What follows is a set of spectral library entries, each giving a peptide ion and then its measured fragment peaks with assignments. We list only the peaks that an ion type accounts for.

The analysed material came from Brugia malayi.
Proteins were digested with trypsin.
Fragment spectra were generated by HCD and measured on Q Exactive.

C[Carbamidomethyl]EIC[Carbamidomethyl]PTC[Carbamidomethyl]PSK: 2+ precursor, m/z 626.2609
- 102.0550 (7) (E immonium)
- 129.1016 (31) (y1-H2O)
- 130.0856 (19) (y1-NH3)
- 133.0424 (75) (a1)
- 147.1121 (22) (y1)
- 157.0961 (10) (internal-PS-CO)
- 171.1120 (7) (internal-PT-CO)
- 181.0960 (12) (internal-PT-H2O)
- 185.0912 (7) (internal-PS)
- 199.1067 (6) (internal-PT)
- 216.1327 (10) (y2-H2O)
- 234.1435 (23) (y2)
- 258.0894 (6) (internal-C[Carbamidomethyl]P)
- 262.0840 (70) (a2)
- 272.0680 (11) (b2-H2O)
- 274.1208 (7) (internal-IC[Carbamidomethyl])
- 290.0788 (100) (b2)
- 313.1843 (8) (y3-H2O)
- 331.1956 (44) (y3)
- 341.1258 (24) (internal-C[Carbamidomethyl]PT-H2O)
- 359.1363 (18) (internal-C[Carbamidomethyl]PT)
- 375.1677 (9) (a3)
- 403.1622 (37) (b3)
- 473.2156 (6) (y4-H2O)
- 474.1996 (6) (y4-NH3)
- 491.2248 (16) (y4)
- 563.1931 (7) (b4)
- 592.2728 (7) (y5)
- 617.2524 (11) (prec-H2O^2+)
- 689.3243 (66) (y6)
- 849.3544 (46) (y7)
- 962.4384 (36) (y8)
Reliability: very high, 99%

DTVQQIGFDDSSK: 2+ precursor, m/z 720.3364
- 101.0710 (19) (Q immonium)
- 120.0806 (61) (F immonium)
- 129.1021 (41) (y1-H2O)
- 130.0861 (22) (y1-NH3)
- 147.1124 (22) (y1)
- 177.1017 (23) (internal-GF-CO)
- 185.0551 (6) (internal-DS-H2O)
- 189.0864 (28) (a2)
- 199.0708 (32) (b2-H2O)
- 203.0659 (5) (internal-DS)
- 205.0966 (10) (internal-GF)
- 216.1338 (6) (y2-H2O)
- 217.0812 (35) (b2)
- 228.1337 (26) (internal-VQ)
- 231.0607 (6) (internal-DD)
- 234.1442 (22) (y2)
- 257.1236 (18) (internal-QQ)
- 263.1017 (7) (internal-FD)
- 298.1388 (48) (b3-H2O)
- 316.1492 (10) (b3)
- 320.1230 (10) (internal-GFD)
- 321.1758 (29) (y3)
- 356.1915 (6) (internal-VQQ)
- 435.1498 (5) (internal-GFDD)
- 436.2020 (20) (y4)
- 444.2072 (9) (b4)
- 551.2289 (18) (y5)
- 553.7571 (11) (y10-H2O^2+)
- 562.7633 (5) (y10^2+)
- 572.2657 (12) (b5)
- 667.3388 (5) (b6-H2O)
- 685.3491 (9) (b6)
- 698.2969 (14) (y6)
- 737.3070 (6) (y7-H2O)
- 755.3182 (100) (y7)
- 868.4024 (40) (y8)
- 979.4365 (15) (y9-NH3)
- 996.4628 (19) (y9)
- 1107.4904 (14) (y10-NH3)
- 1124.5186 (10) (y10)
Reliability: very high, 99%

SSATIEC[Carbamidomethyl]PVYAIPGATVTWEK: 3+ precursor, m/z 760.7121
- 101.0713 (4) (internal-GA-CO)
- 129.0660 (4) (internal-GA)
- 129.1021 (5) (y1-H2O)
- 130.0862 (5) (y1-NH3)
- 136.0757 (63) (Y immonium)
- 147.0763 (7) (a2)
- 155.0814 (33) (internal-PG)
- 157.0606 (10) (b2-H2O)
- 159.0913 (16) (W immonium)
- 169.1336 (24) (internal-PV-CO)
- 173.0921 (4) (internal-AT)
- 175.0713 (8) (b2)
- 187.1439 (4) (internal-TI-CO)
- 197.1283 (13) (internal-PV)
- 215.1390 (9) (internal-TI)
- 226.1181 (23) (internal-PGA)
- 228.0974 (8) (b3-H2O)
- 235.1072 (4) (internal-YA)
- 258.1445 (7) (y2-H2O)
- 276.1558 (9) (y2)
- 288.1339 (4) (internal-TW)
- 290.0806 (9) (internal-EC[Carbamidomethyl])
- 327.1660 (11) (internal-PGAT)
- 329.1452 (17) (b4-H2O)
- 347.1555 (9) (b4)
- 357.1589 (11) (internal-C[Carbamidomethyl]PV)
- 360.1916 (10) (internal-PVY)
- 426.2361 (5) (internal-PGATV)
- 431.2290 (10) (internal-PVYA)
- 442.2296 (11) (b5-H2O)
- 462.2345 (8) (y3)
- 494.7584 (72) (y9^2+)
- 563.2834 (13) (y4)
- 662.3491 (4) (y5)
- 731.3016 (4) (b7-H2O)
- 891.4556 (16) (y8)
- 927.4217 (4) (b9-H2O)
- 945.4299 (8) (b9)
- 988.5098 (100) (y9)
- 1053.5366 (4) (y19^2+)
- 1179.5309 (15) (b11)
Reliability: very high, 99%

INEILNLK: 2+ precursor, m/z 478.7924
- 102.0548 (5) (E immonium)
- 129.1017 (22) (y1-H2O)
- 130.0857 (11) (y1-NH3)
- 147.1122 (32) (y1)
- 200.1384 (33) (a2)
- 211.1069 (28) (b2-NH3)
- 215.1380 (11) (internal-EI-CO)
- 216.0969 (13) (internal-NE-CO)
- 226.0812 (15) (internal-NE-H2O)
- 227.1739 (3) (internal-IL)
- 228.1333 (100) (b2)
- 242.1848 (3) (y2-H2O)
- 243.1327 (11) (internal-EI)
- 244.0916 (39) (internal-NE)
- 260.1957 (26) (y2)
- 329.1803 (5) (a3)
- 340.1490 (18) (b3-NH3)
- 341.2166 (17) (internal-ILN)
- 357.1752 (57) (b3)
- 357.2102 (19) (y3-NH3)
- 374.2385 (39) (y3)
- 453.2321 (10) (b4-NH3)
- 470.2582 (12) (b4)
- 487.3214 (94) (y4)
- 600.4053 (47) (y5)
- 697.3840 (5) (b6)
- 711.4368 (10) (y6-H2O)
- 729.4471 (87) (y6)
- 826.4618 (14) (y7-NH3)
- 843.4887 (88) (y7)
Reliability: very high, 99%